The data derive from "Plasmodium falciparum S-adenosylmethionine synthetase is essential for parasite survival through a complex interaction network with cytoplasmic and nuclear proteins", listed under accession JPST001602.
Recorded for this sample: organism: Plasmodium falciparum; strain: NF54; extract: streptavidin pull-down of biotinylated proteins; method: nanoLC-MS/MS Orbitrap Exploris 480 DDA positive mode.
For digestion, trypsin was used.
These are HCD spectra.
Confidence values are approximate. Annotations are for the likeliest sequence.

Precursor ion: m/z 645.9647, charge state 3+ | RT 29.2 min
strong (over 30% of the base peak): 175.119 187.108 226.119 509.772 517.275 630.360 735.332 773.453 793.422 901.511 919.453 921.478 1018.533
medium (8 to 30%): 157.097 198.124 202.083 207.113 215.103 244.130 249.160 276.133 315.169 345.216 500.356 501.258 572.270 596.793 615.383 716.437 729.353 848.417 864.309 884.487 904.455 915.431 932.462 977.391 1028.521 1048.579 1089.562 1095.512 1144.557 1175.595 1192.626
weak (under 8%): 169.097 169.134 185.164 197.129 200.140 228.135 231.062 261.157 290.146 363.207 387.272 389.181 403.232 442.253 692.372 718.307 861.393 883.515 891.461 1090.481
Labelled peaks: 261.157 y2 +NK; 729.353 y6; 915.431 y7 +W; 1028.521 y8 +L; 1175.595 y9 +F; 861.393 y14^2; 215.103 b2 +DV; 244.130 y2-NH3; 187.108 a2
Putative peptide: DVDDTSQFLWHETTNK [highly likely, 90%]
PTMs: none | Molecular formula: C84H122N22O31 | Monoisotopic mass: 1934.8646 Da | Precursor mass error: +3.9 ppm | Matched intensity: 15% | Backbone bonds with an ion: 6 of 15 | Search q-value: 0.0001 | Precursor neutral mass: 1934.872 Da | Residues the ladder does not order: D1-V2, D3-Q7, H11-T14, N15-K16
Looks chimeric with: KGEEQYLAPQYLNIDR, 3+, precursor 646.33. Ions: 175.119 y1; 290.146 y2; 315.169 b3; 403.232 y3; 517.275 y4; 572.270 b5; 630.360 y5; 735.332 b6; 793.422 y6; 848.417 b7; 919.453 b8; 921.478 y7; 1018.533 y8; 1144.557 b10